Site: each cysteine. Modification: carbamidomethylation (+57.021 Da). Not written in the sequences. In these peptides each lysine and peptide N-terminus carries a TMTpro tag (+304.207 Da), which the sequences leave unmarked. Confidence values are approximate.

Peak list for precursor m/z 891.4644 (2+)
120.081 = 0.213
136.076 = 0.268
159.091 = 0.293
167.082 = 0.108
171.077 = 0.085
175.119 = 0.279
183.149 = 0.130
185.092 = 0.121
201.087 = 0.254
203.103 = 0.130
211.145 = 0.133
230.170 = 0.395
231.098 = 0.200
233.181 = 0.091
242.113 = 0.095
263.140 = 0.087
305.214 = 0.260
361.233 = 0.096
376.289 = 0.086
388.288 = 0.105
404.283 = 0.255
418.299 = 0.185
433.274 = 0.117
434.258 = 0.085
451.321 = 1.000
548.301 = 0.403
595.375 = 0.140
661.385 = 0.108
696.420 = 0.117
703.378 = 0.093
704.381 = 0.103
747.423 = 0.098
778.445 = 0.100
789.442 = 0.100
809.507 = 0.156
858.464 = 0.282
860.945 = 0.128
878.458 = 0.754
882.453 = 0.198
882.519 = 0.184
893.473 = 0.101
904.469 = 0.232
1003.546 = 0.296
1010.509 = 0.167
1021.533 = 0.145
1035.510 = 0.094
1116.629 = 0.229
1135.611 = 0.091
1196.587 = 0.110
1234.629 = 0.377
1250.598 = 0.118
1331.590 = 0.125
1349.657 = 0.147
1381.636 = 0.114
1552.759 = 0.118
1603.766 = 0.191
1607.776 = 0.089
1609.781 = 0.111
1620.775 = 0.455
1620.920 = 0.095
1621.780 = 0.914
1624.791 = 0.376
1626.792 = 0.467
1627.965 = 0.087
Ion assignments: y1 +R = 175.12, y6 = 747.42, y7 +M = 878.46, y10 +LQD = 1234.63, y11 +D = 1349.66, b1 +Q = 433.27, b2 +D = 548.30, b3 +L = 661.39, b4 +Q = 789.44, b5 +D = 904.47, b6 +M = 1035.51, b8 +SQ = 1250.60, b9 +M = 1381.64, prec-H2O^2+ = 882.45, cleaved tag = 305.21
Plausible peptides: {"QDLQDMSQMILR": "high, 99%"}
Mods: only the fixed ones
Calculated monoisotopic mass: 1780.9136 Da
Precursor error: +0.3 ppm
Cleavages seen: 9 of 11
Protein: Protein-arginine deiminase type-2 (Padi2, Q08642)
Location: 184-195
Measured neutral mass: 1780.914 Da
Stretches of unproven order: S7-Q8

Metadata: Species sampled: Mus musculus. Sample conditions: extract: streptavidin-enriched biotinylated proteins; fraction: fraction 6. The digest was prepared with trypsin. Fragmentation method: HCD.